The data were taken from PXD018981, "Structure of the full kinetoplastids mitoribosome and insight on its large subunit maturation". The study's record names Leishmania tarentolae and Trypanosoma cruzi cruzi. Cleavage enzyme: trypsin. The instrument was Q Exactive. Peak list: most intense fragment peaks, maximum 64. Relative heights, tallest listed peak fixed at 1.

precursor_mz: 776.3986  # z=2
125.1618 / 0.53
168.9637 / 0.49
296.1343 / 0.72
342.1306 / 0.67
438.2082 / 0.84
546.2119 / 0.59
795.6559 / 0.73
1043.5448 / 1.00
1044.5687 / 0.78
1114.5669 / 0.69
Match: SHAAAAPVVSGEAAASR
Match confidence: 0.60
Observed mass: 1550.783 Da
Fragment assignments: 296.1343 is b3, 438.2082 is b5, 1043.5448 is y11, 1114.5669 is y12